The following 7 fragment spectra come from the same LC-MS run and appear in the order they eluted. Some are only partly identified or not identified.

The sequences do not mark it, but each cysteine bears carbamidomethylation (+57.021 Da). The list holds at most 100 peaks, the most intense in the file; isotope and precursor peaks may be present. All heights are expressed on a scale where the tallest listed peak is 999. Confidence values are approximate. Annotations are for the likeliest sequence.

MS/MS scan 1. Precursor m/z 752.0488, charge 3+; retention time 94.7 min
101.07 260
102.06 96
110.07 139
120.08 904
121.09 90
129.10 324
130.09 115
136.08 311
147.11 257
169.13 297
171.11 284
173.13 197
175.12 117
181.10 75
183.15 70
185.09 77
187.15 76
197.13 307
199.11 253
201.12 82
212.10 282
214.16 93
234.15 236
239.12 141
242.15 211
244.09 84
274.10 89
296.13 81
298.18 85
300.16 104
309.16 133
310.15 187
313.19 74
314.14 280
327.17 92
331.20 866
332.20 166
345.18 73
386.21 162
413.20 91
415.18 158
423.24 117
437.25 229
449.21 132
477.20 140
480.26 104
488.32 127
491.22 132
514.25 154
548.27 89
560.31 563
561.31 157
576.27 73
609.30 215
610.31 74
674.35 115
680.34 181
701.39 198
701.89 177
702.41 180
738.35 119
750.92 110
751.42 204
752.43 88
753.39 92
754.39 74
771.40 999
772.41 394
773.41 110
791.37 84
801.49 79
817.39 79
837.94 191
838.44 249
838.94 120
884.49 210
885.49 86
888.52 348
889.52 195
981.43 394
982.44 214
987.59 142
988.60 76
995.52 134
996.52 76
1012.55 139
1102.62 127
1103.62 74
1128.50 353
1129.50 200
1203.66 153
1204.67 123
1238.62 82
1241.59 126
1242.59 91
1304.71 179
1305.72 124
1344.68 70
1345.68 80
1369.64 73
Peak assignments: 147.11 y1; 234.15 y2; 560.31 y5; 674.35 y6; 771.40 y7; 386.21 y7(2+); 884.49 y8; 1012.55 y9; 239.12 b2; 310.15 b3; 423.24 b4; 480.26 b5; 609.30 b6; 738.35 b7; 981.43 b9; 491.22 b9(2+); 1128.50 b10; 1241.59 b11; 1369.64 b12; 129.10 y1-H2O; 130.09 y1-NH3; 345.18 y3-NH3; 995.52 y9-NH3; 242.15 ALG internal; 300.16 LGE internal; 309.16 PNP internal; 327.17 PTQ internal; 101.07 imm Q; 102.06 imm E; 110.07 imm H; 120.08 imm F; 121.09 imm F M+1; 561.31 y5 M+1; 610.31 b6 M+1; 772.41 y7 M+1; 773.41 y7 M+2; 885.49 y8 M+1; 982.44 b9 M+1; 996.52 y9-NH3 M+1; 1129.50 b10 M+1; 1242.59 b11 M+1
Sequence: THALGEEQDFIQLPNPTQSK selected as M+1 (high, 99%)
Elemental formula: C98H153N27O34
Calculated monoisotopic mass: 2252.1073 Da

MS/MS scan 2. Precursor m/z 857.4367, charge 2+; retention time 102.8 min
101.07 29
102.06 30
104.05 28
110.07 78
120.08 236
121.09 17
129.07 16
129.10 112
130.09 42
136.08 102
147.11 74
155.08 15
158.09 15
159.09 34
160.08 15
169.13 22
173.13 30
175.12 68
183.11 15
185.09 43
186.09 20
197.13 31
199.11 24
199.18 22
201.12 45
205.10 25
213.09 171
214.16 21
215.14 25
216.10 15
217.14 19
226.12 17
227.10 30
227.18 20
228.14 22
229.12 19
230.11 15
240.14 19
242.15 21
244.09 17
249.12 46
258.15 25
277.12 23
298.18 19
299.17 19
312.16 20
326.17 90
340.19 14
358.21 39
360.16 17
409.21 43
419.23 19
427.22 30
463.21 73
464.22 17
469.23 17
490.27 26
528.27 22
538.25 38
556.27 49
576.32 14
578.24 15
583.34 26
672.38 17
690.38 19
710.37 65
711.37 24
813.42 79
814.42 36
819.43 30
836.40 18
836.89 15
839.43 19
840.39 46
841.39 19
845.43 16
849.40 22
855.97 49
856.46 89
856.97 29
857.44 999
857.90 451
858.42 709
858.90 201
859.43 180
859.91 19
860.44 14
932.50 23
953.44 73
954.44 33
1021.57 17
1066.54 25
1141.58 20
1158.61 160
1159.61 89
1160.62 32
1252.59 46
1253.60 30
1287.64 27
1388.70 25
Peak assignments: 147.11 y1; 419.23 y4; 490.27 y5; 690.38 y7; 819.43 y8; 1158.61 y11; 1287.64 y12; 1388.70 y13; 213.09 b2; 326.17 b3; 427.22 b4; 556.27 b5; 129.10 y1-H2O; 130.09 y1-NH3; 201.12 y2-NH3; 672.38 y7-H2O; 1141.58 y11-NH3; 409.21 b4-H2O; 538.25 b5-H2O; 185.09 a2; 298.18 a3; 528.27 a5; 857.44 prec(2+); 299.17 IAN internal; 340.19 PEI internal; 469.23 EPEI internal; 102.06 imm E; 1159.61 y11 M+1; 1160.62 y11 M+2
Sequence: PDLTEPEIESIANSAK (high, 99%)
Elemental formula: C73H120N18O29
Calculated monoisotopic mass: 1712.8469 Da
Mass error: +7.0 ppm
Specificity: one end was not made by the enzyme

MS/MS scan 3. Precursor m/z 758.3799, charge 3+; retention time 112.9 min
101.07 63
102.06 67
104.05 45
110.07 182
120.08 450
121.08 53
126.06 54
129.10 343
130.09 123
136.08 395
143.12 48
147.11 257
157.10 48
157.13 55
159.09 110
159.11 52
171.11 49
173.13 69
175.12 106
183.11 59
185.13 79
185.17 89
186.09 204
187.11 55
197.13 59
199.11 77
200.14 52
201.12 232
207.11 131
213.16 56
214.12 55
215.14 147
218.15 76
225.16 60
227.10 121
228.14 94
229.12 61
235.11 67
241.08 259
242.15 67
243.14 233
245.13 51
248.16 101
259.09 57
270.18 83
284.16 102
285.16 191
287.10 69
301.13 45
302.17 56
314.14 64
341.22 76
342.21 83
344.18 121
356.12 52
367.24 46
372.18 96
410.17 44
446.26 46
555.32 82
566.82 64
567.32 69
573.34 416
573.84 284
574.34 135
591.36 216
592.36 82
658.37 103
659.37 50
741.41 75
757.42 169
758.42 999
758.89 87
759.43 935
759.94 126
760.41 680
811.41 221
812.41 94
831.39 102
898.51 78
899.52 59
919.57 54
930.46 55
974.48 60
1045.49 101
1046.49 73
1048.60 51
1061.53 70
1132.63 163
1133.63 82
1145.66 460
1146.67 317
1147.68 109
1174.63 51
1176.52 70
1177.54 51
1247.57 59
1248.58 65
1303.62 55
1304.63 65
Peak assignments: 147.11 y1; 811.41 y7; 974.48 y8; 1303.62 y11; 287.10 b3; 129.10 y1-H2O; 130.09 y1-NH3; 356.12 b4-H2O; 101.07 imm Q; 110.07 imm H; 136.08 imm Y; 812.41 y7 M+1; 1304.63 y11 M+1
Sequence: N(deam)GNSVLATVINNTYPQTHNSK (medium, 65%); else NGN(deam)SVLATVINNTYPQTHNSK (very low, 10%); else something unlisted (very low, 25%)
Positional isomers that this scan does not fully resolve.

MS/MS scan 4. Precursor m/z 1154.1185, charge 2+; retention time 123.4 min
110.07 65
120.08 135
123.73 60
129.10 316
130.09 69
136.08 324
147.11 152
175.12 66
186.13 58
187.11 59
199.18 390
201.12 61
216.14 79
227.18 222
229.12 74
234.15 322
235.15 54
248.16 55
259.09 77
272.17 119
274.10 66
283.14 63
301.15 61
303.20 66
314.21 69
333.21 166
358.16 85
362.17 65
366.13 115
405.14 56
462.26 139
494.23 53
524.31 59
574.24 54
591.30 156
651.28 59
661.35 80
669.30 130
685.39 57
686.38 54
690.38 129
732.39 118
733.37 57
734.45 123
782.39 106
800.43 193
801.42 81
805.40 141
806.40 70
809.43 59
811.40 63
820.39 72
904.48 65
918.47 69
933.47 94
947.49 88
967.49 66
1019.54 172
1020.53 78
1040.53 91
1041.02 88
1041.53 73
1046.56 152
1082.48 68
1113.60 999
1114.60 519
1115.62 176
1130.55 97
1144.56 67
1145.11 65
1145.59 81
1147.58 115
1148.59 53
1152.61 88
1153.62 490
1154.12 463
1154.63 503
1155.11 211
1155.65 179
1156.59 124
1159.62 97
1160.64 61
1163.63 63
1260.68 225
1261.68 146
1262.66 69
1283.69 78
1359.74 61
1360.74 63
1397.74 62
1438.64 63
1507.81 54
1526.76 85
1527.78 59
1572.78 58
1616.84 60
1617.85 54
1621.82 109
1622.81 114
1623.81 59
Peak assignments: 147.11 y1; 234.15 y2; 333.21 y3; 462.26 y4; 591.30 y5; 690.38 y6; 805.40 y7; 918.47 y8; 1019.54 y9; 1147.58 y10; 1260.68 y11; 1359.74 y12; 1621.82 y14; 1040.53 y19(2+); 227.18 b2; 314.21 b3; 685.39 b7; 800.43 b8; 947.49 b9; 1046.56 b10; 1159.62 b11; 1616.84 b15; 129.10 y1-H2O; 130.09 y1-NH3; 216.14 y2-H2O; 1130.55 y10-NH3; 686.38 b13-NH3(2+); 199.18 a2; 1145.11 prec-NH3(2+); 1153.62 prec(2+); 186.13 GK internal; 187.11 VS internal; 201.12 IS internal; 229.12 LD internal; 259.09 EE internal; 274.10 SAD internal; 301.15 DGK internal; 358.16 VEE internal; 362.17 DFV internal; 120.08 imm F; 806.40 y7 M+1; 1041.02 y19(2+) M+1; 1041.53 y19(2+) M+2; 1148.59 y10 M+1; 1154.12 prec(2+) M+1; 1261.68 y11 M+1; 1360.74 y12 M+1; 1617.85 b15 M+1
Sequence: LISADGKDFVLQTLDVEEVSK selected as M+1 (high, 99%)
Elemental formula: C102H168N24O36
Calculated monoisotopic mass: 2305.2053 Da

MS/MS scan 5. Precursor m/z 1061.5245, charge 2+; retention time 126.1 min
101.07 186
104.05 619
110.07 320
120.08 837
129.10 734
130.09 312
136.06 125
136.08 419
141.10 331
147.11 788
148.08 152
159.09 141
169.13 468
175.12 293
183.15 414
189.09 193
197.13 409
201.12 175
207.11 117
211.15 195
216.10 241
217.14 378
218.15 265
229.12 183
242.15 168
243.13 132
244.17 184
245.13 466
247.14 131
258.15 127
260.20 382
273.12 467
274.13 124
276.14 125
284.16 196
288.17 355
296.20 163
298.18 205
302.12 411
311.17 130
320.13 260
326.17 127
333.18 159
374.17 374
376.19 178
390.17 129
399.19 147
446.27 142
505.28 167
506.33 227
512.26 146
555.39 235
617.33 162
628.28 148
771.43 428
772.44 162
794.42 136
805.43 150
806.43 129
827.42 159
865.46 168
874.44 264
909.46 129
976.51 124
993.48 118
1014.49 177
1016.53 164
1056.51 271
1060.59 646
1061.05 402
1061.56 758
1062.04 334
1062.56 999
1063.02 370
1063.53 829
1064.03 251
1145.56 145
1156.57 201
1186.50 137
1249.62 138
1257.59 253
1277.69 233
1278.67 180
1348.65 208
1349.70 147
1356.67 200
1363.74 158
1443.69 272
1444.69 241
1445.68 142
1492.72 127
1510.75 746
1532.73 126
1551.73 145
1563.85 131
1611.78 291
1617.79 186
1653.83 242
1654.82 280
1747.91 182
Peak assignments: 147.11 y1; 218.15 y2; 333.18 y3; 446.27 y4; 771.43 y7; 1014.49 y9; 1257.59 y11; 1356.67 y12; 1443.69 y13; 1653.83 y15; 827.42 y15(2+); 189.09 b2; 320.13 b3; 129.10 y1-H2O; 130.09 y1-NH3; 201.12 y2-NH3; 302.12 b3-H2O; 298.18 PIS internal; 326.17 PLD internal; 104.05 imm M; 120.08 imm F; 772.44 y7 M+1; 1444.69 y13 M+1
Sequence: TSMFPISVNENEPLDIDAK selected as M+2 (high, 99%)
Elemental formula: C92H146N22O33S
Calculated monoisotopic mass: 2119.0143 Da

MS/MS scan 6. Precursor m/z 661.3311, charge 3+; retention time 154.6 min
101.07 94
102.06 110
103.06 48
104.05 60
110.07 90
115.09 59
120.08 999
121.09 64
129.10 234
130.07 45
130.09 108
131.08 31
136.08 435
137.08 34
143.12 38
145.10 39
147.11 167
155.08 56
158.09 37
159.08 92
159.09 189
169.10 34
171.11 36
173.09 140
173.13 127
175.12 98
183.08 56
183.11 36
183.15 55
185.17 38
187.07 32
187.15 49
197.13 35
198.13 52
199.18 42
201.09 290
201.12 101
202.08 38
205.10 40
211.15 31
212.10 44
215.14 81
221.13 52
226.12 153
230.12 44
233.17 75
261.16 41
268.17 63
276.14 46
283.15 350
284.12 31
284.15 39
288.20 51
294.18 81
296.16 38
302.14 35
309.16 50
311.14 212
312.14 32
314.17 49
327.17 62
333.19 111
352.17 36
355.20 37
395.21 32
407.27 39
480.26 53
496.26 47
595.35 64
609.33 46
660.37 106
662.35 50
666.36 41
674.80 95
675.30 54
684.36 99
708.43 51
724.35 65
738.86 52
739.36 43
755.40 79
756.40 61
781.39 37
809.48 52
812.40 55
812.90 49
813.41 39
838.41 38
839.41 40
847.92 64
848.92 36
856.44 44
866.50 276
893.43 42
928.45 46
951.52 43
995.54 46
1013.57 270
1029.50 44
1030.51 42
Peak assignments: 147.11 y1; 333.19 y2; 480.26 y3; 314.17 y4(2+); 684.36 y5; 755.40 y6; 856.44 y7; 311.14 b2; 129.10 y1-H2O; 130.09 y1-NH3; 838.41 y7-H2O; 839.41 y7-NH3; 283.15 a2; 212.10 TAG-H2O internal; 230.12 TAG internal; 276.14 AGF internal; 309.16 PQT-H2O internal; 327.17 PQT internal; 352.17 GFF internal; 101.07 imm Q; 120.08 imm F; 136.08 imm Y; 159.09 imm W; 121.09 imm F M+1; 137.08 imm Y M+1; 284.15 a2 M+1; 312.14 b2 M+1; 756.40 y6 M+1
Sequence: YFLPQTFNNTAGFFWK selected as M+1 (high, 98%)
Elemental formula: C99H129N21O23
Calculated monoisotopic mass: 1979.9570 Da

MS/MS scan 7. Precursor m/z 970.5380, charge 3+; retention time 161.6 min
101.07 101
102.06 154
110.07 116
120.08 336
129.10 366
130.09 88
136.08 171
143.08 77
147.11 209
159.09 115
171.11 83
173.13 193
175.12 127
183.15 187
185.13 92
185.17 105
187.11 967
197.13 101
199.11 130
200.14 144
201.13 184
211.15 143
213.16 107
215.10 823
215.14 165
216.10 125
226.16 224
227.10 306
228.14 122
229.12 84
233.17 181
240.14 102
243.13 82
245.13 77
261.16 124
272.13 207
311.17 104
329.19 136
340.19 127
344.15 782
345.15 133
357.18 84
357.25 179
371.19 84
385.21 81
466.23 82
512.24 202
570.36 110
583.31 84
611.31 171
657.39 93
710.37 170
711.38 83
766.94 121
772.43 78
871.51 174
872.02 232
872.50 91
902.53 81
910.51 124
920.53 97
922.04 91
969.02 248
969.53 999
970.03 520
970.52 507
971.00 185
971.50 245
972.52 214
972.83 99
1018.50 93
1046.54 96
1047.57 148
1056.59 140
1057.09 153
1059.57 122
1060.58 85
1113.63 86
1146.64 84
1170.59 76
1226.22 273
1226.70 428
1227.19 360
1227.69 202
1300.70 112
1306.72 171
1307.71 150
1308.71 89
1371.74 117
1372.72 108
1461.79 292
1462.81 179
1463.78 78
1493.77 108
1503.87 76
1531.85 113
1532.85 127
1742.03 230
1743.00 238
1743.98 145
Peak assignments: 147.11 y1; 357.25 y3; 329.19 y5(2+); 910.51 y8; 1306.72 y12; 1531.85 y14; 1742.03 y16; 871.51 y16(2+); 1056.59 y20(2+); 215.10 b2; 344.15 b3; 129.10 y1-H2O; 130.09 y1-NH3; 187.11 a2; 272.13 GDV internal; 340.19 ELP internal; 371.19 GDVV internal; 385.21 LGDV internal; 512.24 PELGD internal; 611.31 PELGDV internal; 102.06 imm E; 159.09 imm W; 345.15 b3 M+1; 872.02 y16(2+) M+1; 1057.09 y20(2+) M+1; 1307.71 y12 M+1; 1308.71 y12 M+2; 1532.85 y14 M+1
Sequence: DVELPELGDVVPLPKPIGEPVGNWPLK selected as M+2 (medium, 75%); else DVELPELGDVVPLPKPIGEPVGN(deam)WPLK selected as M+1 (very low, 10%)
A deamidated peptide is hard to tell from a heavier isotope of the unmodified one.

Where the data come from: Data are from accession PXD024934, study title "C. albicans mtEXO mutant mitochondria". The sample comes from Candida albicans. Sample conditions: material: isolated mitochondria; extract: FASP trypsin digest. The sample was digested using trypsin. Precursors were fragmented using HCD; instrument: LTQ Orbitrap Elite.